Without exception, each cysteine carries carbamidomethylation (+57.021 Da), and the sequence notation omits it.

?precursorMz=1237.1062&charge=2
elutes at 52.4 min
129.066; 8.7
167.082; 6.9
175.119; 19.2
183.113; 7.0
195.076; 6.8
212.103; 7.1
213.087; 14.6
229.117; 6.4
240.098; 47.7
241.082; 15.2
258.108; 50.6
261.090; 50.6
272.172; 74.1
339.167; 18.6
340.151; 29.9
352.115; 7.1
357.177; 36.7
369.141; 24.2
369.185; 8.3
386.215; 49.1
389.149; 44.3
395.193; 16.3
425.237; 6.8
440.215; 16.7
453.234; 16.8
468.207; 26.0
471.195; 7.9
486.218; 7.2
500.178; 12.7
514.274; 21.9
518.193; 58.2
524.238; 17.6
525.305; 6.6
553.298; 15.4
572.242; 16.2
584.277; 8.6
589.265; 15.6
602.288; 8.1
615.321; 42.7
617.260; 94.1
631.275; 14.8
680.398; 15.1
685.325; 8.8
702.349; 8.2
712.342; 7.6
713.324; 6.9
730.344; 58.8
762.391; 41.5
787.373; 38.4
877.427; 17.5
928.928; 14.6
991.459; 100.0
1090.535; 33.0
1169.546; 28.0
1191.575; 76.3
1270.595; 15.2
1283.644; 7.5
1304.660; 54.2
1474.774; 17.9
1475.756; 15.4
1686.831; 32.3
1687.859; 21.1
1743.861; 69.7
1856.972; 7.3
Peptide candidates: {"MEQEVIGPDGIITVNDFTQNPR": "confident, 99%"}
Chemical formula: C106H169N29O37S
Error: +1.0 ppm
Matched intensity: 77%
Bonds covered: 18 of 21
Source protein: Ropporin-1A (ROPN1, Q9HAT0)
Protein positions: 187-208
Species: Homo sapiens
Peak identities: [(175.119, "y1"), (212.103, "internal-NP"), (213.087, "internal-PD"), (229.117, "internal-EV"), (240.098, "internal-EQ-H2O"), (258.108, "internal-EQ"), (261.090, "b2"), (272.172, "y2"), (339.167, "internal-QEV-H2O"), (357.177, "internal-QEV"), (369.185, "y3-NH3"), (386.215, "y3"), (389.149, "b3"), (486.218, "internal-EQEV"), (500.178, "b4-H2O"), (514.274, "y4"), (518.193, "b4"), (589.265, "a5"), (615.321, "y5"), (617.260, "b5"), (702.349, "a6"), (712.342, "b6-H2O"), (713.324, "b6-NH3"), (730.344, "b6"), (762.391, "y6"), (787.373, "b7"), (877.427, "y7"), (991.459, "y8"), (1090.535, "y9"), (1169.546, "b11"), (1191.575, "y10"), (1304.660, "y11"), (1474.774, "y13"), (1686.831, "y15"), (1743.861, "y16")]

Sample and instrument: Species of origin: Homo sapiens. The data were collected using HCD fragmentation.